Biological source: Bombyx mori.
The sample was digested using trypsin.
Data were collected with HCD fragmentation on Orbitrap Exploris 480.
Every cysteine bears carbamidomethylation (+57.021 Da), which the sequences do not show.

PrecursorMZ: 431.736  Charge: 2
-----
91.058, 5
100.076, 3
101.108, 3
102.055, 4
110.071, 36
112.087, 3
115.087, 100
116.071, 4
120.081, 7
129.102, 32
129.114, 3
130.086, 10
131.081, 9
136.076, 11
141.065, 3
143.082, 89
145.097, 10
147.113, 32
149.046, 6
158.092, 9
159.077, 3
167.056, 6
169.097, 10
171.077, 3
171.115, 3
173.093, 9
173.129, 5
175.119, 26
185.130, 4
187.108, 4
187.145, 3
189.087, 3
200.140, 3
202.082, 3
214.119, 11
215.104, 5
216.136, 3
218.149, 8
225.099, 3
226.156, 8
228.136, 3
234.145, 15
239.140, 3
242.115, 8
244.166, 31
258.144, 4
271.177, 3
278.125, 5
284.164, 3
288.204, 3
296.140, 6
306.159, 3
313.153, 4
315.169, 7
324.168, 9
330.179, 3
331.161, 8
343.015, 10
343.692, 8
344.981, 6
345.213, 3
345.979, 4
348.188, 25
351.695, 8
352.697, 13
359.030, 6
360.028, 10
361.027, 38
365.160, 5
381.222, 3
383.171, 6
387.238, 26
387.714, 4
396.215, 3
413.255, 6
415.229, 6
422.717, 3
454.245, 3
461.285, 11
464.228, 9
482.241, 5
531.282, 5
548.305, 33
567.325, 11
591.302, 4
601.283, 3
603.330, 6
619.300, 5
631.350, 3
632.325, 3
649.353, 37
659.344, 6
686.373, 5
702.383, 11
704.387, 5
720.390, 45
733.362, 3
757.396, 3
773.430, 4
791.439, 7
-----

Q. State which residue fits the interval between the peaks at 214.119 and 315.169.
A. Spacing 101.050 -> threonine (T), residue mass 101.048.

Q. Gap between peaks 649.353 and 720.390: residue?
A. The peaks are 71.037 apart, matching alanine (A) with residue mass 71.037.

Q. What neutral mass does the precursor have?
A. Evaluating 2 × (m/z − 1.00728) gives 861.457 Da.

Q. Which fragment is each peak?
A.
147.113,y1 +K
234.145,y2 +S
348.188,y3 +N
548.305,y5 +SL
649.353,y6 +T
720.390,y7 +A
396.215,y8++ +A
143.082,b2 +AA
214.119,b3 +A
315.169,b4 +T
129.102,y1-H2O
130.086,y1-NH3
216.136,y2-H2O
330.179,y3-H2O
331.161,y3-NH3
531.282,y5-NH3
632.325,y6-NH3
702.383,y7-H2O
351.695,y7-H2O++
115.087,a2
145.097,AT-CO internal
171.077,TS-H2O internal
173.093,AT internal
189.087,TS internal
200.140,LN-CO internal
202.082,NS internal
228.136,LN internal
101.108,imm. K

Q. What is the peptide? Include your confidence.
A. {"AAATSLNSK": "99%"}